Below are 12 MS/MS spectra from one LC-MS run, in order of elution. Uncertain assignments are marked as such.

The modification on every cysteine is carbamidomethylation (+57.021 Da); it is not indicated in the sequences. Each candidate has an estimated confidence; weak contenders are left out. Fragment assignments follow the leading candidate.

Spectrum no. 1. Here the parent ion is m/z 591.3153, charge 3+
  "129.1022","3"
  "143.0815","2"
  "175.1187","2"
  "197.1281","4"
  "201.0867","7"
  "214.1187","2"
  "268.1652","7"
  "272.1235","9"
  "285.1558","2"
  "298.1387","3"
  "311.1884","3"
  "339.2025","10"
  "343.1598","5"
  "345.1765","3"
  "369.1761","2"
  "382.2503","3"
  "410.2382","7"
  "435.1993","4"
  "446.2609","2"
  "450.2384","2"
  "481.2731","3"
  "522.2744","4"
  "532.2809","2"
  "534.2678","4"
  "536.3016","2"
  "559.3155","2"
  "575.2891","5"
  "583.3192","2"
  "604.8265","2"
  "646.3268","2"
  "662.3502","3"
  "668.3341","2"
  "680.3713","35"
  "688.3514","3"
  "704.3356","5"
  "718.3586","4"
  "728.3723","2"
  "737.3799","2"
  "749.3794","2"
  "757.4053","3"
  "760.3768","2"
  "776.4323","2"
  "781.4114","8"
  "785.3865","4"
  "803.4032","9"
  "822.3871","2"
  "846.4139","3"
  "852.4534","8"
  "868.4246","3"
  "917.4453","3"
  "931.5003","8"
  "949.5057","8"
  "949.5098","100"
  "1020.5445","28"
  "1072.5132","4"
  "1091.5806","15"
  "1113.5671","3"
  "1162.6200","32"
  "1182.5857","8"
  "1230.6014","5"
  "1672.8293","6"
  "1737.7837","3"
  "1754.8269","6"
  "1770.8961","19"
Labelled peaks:
y(4)	446.2609
y(5) +H	583.3192
y(6) +P	680.3713
y(7) +T	781.4114
y(8) +A	852.4534
y(9) +P	949.5098
y(10) +A	1020.5445
y(11) +A	1091.5806
y(12) +A	1162.6200
b(2) +AE	201.0867
b(3) +A	272.1235
b(4) +A	343.1598
y(1)-H2O	129.1022
y(9)-H2O	931.5003
internal AA	143.0815
internal PV	197.1281
internal AAA	214.1187
internal APV	268.1652
internal AAPV	339.2025
internal PVAAA	410.2382
internal PHAE	435.1993
internal PHAEV	534.2678
internal PATPHA	575.2891
Likeliest peptide: AEAAAPVAAAPATPHAEVK
Certainty: secure
Alternatives: none close

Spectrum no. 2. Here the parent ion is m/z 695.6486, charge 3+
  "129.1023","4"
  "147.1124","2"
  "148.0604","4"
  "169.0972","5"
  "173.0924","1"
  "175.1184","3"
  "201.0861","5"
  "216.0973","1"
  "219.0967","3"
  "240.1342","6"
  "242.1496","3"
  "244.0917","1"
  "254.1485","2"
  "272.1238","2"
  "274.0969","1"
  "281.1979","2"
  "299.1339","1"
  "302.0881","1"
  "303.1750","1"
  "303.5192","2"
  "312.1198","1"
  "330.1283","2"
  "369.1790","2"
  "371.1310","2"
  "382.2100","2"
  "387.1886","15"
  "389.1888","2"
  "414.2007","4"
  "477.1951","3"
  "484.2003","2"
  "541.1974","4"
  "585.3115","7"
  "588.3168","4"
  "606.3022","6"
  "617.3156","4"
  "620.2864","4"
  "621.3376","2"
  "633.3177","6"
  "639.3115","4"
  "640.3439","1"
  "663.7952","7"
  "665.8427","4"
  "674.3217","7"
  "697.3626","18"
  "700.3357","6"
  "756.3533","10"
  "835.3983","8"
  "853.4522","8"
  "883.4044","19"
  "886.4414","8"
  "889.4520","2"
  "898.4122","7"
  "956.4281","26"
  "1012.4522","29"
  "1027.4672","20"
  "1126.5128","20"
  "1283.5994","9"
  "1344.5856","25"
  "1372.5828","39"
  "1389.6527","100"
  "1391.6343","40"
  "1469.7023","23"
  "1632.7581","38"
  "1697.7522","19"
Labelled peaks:
y(1) +E	148.0604
y(2) +A	219.0967
y(4) +PA	387.1886
b(8)	756.3533
b(9) 2+ +A	414.2007
b(10) +E	956.4281
b(11) +A	1027.4672
b(19) 2+	898.4122
y(2)-H2O	201.0861
y(3)-H2O	272.1238
y(4)-H2O	369.1790
Likeliest peptide: GSKPAAEDAEAEAAAEEAPAAE
Certainty: probable
Alternatives: none close

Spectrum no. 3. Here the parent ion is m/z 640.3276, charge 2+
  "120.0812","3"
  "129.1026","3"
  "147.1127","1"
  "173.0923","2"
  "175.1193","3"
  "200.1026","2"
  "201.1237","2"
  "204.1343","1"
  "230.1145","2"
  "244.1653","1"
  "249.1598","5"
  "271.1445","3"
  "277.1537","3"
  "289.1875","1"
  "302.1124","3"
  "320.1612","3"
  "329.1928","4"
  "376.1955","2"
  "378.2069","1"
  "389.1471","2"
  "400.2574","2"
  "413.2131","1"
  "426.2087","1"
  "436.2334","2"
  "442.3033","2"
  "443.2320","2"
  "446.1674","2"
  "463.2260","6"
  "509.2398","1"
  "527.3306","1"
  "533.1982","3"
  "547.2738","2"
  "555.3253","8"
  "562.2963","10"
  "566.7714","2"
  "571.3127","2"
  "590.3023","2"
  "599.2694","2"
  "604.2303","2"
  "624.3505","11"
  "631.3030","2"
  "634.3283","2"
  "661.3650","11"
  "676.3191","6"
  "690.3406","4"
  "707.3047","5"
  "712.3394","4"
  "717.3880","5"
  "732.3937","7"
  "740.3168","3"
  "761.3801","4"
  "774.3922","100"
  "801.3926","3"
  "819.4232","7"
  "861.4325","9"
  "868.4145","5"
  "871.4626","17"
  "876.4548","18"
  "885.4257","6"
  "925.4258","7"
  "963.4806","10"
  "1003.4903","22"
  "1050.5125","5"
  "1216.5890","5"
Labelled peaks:
y(1) +R	175.1193
y(3) +PG	329.1928
y(4) +N	443.2320
y(5) +F	590.3023
y(7) +PS	774.3922
y(9) +TQ	1003.4903
b(2) +LY	277.1537
b(3) +T	378.2069
b(6) +QPS	690.3406
y(4)-NH3	426.2087
y(8)-NH3	885.4257
a(2)	249.1598
internal TQ	230.1145
imm F	120.0812
Likeliest peptide: LYTQPSFNPGR
Certainty: secure
Alternatives: none close

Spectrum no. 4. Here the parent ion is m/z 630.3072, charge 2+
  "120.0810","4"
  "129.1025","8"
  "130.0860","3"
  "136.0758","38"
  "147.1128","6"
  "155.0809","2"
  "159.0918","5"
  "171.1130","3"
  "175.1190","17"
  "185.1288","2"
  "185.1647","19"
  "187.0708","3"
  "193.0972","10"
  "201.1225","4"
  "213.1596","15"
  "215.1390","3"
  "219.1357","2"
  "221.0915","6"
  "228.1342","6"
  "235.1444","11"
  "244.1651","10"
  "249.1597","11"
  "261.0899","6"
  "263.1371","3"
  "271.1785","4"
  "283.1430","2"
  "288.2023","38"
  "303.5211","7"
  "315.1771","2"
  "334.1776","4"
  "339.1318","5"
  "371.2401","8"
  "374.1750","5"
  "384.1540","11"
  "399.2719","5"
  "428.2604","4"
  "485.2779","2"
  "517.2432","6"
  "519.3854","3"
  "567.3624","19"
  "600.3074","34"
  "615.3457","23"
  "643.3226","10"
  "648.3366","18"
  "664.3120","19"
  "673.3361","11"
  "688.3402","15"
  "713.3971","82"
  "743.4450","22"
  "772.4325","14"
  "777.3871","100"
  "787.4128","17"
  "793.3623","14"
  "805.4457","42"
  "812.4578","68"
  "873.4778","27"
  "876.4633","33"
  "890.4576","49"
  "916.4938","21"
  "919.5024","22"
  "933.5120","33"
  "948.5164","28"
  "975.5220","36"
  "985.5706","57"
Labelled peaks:
y(1) +R	175.1190
y(2) +L	288.2023
y(5) +NDM[+15.9949]	664.3120
y(6) +L	777.3871
y(7) +V	876.4633
b(2) +GY	221.0915
b(3) +Y	384.1540
y(2)-NH3	271.1785
y(3)-CH4SO	371.2401
y(5)-CH4SO	600.3074
y(6)-CH4SO	713.3971
y(7)-CH4SO	812.4578
y(8)-CH4SO	975.5220
a(2)	193.0972
imm Y	136.0758
Likeliest peptide: GYYVLNDM[+15.9949]LR
Certainty: secure
Alternatives: none close

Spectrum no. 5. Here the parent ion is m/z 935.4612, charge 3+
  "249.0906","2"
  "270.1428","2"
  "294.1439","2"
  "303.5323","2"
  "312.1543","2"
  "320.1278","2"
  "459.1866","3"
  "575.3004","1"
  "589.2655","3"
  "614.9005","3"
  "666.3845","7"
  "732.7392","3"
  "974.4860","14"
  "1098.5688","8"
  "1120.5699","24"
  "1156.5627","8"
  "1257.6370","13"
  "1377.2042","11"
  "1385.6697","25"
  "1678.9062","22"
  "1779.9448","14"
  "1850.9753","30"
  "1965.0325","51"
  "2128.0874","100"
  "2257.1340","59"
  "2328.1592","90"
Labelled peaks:
y(5)	666.3845
y(14)	1678.9062
y(15) +T	1779.9448
y(16) +A	1850.9753
y(17) +N	1965.0325
y(18) +Y	2128.0874
y(19) +E	2257.1340
y(20) +A	2328.1592
y(17)-NH3 2+	974.4860
y(19)-NH3 2+	1120.5699
b(3)-H2O	312.1543
b(4)-H2O	459.1866
internal TM[+15.9949]	249.0906
internal ATP	270.1428
internal TM[+15.9949]A	320.1278
Likeliest peptide: EVTM[+15.9949]AEYNATPLVYLQSPDRHPTR
Certainty: probable
Alternatives: none close

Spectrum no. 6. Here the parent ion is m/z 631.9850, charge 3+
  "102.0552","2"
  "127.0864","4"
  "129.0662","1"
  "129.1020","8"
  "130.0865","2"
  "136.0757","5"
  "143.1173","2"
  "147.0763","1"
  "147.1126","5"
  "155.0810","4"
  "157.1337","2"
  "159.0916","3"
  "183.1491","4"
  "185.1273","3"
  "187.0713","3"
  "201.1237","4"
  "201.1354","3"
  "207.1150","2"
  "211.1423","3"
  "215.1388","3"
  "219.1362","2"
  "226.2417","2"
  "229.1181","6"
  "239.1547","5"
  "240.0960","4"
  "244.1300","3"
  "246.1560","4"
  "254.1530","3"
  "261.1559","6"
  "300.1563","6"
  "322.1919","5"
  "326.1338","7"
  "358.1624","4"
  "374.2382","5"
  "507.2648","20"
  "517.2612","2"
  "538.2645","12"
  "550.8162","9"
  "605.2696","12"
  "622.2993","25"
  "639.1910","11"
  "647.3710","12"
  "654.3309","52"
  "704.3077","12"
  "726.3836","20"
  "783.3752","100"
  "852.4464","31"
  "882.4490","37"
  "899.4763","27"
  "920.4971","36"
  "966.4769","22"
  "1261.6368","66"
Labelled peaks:
y(2) +AR	246.1560
y(4) +FN	507.2648
y(5) +F	654.3309
y(6) +E	783.3752
y(7) +V	882.4490
y(12) 2+	726.3836
b(5)-H2O	538.2645
a(1)	102.0552
Likeliest peptide: EAQNLTVQQVEFFNAR
Certainty: probable
Alternatives: none close

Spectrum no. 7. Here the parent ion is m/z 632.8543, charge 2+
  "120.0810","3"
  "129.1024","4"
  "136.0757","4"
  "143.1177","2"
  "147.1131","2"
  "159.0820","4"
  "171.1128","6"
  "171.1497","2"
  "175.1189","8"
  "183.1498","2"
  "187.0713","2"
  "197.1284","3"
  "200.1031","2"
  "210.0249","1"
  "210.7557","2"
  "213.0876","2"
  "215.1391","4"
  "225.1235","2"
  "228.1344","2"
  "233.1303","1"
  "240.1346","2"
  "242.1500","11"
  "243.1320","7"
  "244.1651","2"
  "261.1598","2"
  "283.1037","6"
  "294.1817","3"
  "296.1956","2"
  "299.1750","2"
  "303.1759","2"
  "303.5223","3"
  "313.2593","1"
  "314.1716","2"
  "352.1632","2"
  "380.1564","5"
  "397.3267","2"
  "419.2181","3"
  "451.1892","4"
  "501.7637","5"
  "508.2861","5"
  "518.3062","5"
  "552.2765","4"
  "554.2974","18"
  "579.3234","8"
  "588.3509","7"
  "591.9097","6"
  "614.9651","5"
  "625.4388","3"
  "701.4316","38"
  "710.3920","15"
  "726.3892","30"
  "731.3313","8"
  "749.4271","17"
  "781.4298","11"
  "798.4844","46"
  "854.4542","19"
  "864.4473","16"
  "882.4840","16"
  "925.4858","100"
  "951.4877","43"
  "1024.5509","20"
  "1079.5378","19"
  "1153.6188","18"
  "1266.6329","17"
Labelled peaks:
y(1) +R	175.1189
y(2) +Q	303.1759
y(5) +ATL	588.3509
y(6) +L	701.4316
b(3) +[-17.0265]-QGN	283.1037
b(4) +P	380.1564
b(5) +A	451.1892
a(4)	352.1632
Likeliest peptide: [-17.0265]-QGNPAILATLQR
Certainty: probable
Alternatives: none close

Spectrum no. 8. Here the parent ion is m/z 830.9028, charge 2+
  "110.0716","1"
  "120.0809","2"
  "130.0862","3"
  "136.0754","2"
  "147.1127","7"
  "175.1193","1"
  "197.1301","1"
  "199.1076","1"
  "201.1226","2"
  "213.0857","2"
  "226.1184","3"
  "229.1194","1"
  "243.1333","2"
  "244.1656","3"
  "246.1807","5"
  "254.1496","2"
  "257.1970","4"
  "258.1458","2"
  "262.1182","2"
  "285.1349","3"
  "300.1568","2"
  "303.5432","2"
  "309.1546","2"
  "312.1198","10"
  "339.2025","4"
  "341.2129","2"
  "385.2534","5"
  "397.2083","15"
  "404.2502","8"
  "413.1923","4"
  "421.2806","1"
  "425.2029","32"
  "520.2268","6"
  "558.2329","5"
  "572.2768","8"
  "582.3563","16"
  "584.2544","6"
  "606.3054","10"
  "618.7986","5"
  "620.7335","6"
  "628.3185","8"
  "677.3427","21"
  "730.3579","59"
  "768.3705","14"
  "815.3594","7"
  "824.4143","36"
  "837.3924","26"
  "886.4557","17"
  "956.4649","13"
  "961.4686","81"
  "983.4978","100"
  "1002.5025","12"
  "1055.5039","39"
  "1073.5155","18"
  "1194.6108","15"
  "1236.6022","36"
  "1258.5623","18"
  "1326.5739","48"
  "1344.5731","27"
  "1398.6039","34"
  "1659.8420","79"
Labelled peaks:
y(1) +K	147.1127
y(2) +V	246.1807
y(4) +SA	404.2502
y(6) +SD	606.3054
y(7) +A	677.3427
y(8) +F	824.4143
y(9) +H	961.4686
y(11) +FQ	1236.6022
y(11) 2+	618.7986
b(3) +[-17.0265]-QAE	312.1198
b(4) +I	425.2029
b(5) +F	572.2768
b(7) +QH	837.3924
b(9) +FA	1055.5039
b(12) +SDS	1344.5731
y(1)-NH3	130.0862
b(12)-H2O	1326.5739
b(13)-NH3	1398.6039
a(4)	397.2083
internal EI	243.1333
internal SAV	258.1458
internal HF	285.1349
internal FQH	413.1923
imm H	110.0716
imm F	120.0809
Likeliest peptide: [-17.0265]-QAEIFQHFASDSAVK
Certainty: secure
Alternatives: none close

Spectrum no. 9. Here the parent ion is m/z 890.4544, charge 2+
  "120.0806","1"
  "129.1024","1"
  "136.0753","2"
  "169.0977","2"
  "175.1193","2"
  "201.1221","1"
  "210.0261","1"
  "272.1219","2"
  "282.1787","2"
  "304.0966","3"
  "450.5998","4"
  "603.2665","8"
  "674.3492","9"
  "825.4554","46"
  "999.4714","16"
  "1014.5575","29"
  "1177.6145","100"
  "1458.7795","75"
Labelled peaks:
y(1) +R	175.1193
y(6)	674.3492
y(10)	1014.5575
y(14)	1458.7795
b(3)-H2O	304.0966
internal PA	169.0977
imm Y	136.0753
Likeliest peptide: SSM[+15.9949]PAIYGIVAAAEVER
Certainty: probable
Alternatives: none close

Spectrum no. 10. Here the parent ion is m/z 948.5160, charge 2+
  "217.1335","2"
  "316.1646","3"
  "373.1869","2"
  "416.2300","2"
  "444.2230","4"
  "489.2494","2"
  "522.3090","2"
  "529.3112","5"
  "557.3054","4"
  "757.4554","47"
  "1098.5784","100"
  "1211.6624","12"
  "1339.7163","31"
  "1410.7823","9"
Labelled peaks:
y(7)	757.4554
y(10) +PED	1098.5784
y(11) +L	1211.6624
y(13) +GA	1339.7163
b(6)	557.3054
a(6)	529.3112
internal PFA	316.1646
internal PFAG	373.1869
internal PFAGA	444.2230
Likeliest peptide: AGLPFAGALPEDPVLSSVR
Certainty: probable
Alternatives: none close

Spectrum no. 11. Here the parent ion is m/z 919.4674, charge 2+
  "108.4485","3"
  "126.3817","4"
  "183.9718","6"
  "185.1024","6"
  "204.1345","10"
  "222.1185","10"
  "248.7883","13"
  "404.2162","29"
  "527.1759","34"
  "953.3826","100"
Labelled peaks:
y(2) +GK	204.1345
y(4) +AE	404.2162
b(5)	527.1759
b(9)	953.3826
Likeliest peptide: [-17.0265]-QEGDNIQNAVLGVIAEGK
Certainty: uncertain
Alternatives: none close

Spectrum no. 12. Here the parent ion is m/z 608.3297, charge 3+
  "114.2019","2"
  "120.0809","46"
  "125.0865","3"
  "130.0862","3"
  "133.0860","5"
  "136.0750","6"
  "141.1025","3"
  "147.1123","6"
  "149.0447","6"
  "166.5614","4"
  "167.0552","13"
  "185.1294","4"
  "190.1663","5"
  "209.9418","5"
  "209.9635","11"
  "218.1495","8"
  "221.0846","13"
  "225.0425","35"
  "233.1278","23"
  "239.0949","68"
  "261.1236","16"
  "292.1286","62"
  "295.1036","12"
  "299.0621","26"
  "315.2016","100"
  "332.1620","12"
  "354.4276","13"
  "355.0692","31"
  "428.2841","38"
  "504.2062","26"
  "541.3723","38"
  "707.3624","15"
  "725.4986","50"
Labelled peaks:
y(1) +K	147.1123
y(2) +A	218.1495
y(3) +P	315.2016
y(4) +L	428.2841
y(5) +L	541.3723
y(7) +AL	725.4986
b(3) +SGF	292.1286
y(1)-NH3	130.0862
internal AL	185.1294
internal PY-CO	233.1278
internal PY	261.1236
internal PYA	332.1620
internal PYAGD	504.2062
imm F	120.0809
imm Y	136.0750
Likeliest peptide: SGFVPYAGDGFALLLPAK
Certainty: probable
Alternatives: none close

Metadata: The sample analysed here came from Chlamydomonas reinhardtii. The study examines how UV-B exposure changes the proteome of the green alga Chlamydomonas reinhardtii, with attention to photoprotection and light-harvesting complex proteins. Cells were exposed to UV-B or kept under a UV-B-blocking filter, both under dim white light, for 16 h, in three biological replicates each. Recorded for this sample: material: cells, membrane-enriched pellet; treatment: control (UV-B blocked); time: 16 h; medium: High Salt Medium. Peptides were generated by digestion with trypsin. The experiment used Q Exactive HF as its mass spectrometer.